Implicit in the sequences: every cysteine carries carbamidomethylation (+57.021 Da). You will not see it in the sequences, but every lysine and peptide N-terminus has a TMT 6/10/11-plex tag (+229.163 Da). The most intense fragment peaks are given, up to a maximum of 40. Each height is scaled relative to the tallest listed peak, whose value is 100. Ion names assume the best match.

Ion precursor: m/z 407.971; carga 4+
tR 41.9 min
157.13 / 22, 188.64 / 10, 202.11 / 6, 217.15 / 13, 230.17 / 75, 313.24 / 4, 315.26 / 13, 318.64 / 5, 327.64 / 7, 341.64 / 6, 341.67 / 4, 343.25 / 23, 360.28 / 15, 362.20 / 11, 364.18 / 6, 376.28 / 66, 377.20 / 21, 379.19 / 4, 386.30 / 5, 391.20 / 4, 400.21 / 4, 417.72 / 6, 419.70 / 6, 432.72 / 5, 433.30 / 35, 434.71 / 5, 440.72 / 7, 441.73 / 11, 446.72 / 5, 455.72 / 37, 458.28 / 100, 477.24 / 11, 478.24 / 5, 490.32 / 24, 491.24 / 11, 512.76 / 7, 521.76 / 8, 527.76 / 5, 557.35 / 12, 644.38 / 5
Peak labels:
188.64	y1++
217.15	y2++
230.17	whole tag
315.26	a1
343.25	b1
376.28	y1
433.30	y2
434.71	y7-H2O++
458.28	b2
490.32	y3
527.76	y9-H2O++
557.35	b3
644.38	b4
Sequence: IDVSVEAASGGK + a calcium ion in place of two protons (+37.947 Da) (site open)
P(correct): 90%
Protein: Dihydrolipoyl dehydrogenase, mitochondrial (Dld, O08749)
Species: Mus musculus
Precursor neutral mass: 1627.855 Da

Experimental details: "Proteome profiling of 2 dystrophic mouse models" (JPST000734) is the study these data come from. Organism: Mus musculus. Conditions of this sample: strain: C57BL/6 background; material: tibialis anterior muscle; health: mixed: healthy and Duchenne muscular dystrophy models; time: 80 weeks of age; multiplexed genotypes: wild type, mdx, mdx52 (3 mice each); fraction: IEF fraction 34. Cleaved with trypsin. Run on Q Exactive, fragmented with HCD.